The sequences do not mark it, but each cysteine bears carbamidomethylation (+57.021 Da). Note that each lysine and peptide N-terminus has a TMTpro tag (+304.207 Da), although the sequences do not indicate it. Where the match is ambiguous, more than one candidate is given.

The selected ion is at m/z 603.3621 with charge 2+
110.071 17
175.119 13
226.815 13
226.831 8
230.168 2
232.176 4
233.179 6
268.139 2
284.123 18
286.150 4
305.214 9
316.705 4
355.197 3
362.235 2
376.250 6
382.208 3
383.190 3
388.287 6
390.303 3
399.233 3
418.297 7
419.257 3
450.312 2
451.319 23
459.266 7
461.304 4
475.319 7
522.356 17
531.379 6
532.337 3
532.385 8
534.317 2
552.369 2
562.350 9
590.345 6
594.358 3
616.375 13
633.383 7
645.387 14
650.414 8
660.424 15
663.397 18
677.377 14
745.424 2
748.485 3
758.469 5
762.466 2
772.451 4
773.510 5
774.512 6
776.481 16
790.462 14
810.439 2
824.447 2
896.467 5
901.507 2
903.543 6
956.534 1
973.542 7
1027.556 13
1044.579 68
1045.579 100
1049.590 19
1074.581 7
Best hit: GVQ[Deamidated]SILQR
Reliability: 99%
Other possibilities: none close
Modified residues: deamidation on Q3
Molecular formula: C46[13C]7H93N13[15N]2O16
Calculated mass: 1204.7100 Da
Mass error: -0.3 ppm
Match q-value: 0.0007
Neutral mass: 1204.710 Da
Residues the ladder does not order: none
Ions assigned:
* 175.119 = y1
* 616.375 = y5
* 745.424 = y6
* 362.235 = b1
* 461.304 = b2
* 590.345 = b3
* 677.377 = b4
* 790.462 = b5
* 903.543 = b6
* 286.150 = y2-17
* 399.233 = y3-17
* 772.451 = b5-18
* 562.350 = a3
* 762.466 = a5
* 594.358 = prec-18(2+)
* 305.214 = whole tag

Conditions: Proteins were proteolysed with trypsin. The spectra were recorded on Orbitrap Fusion Lumos.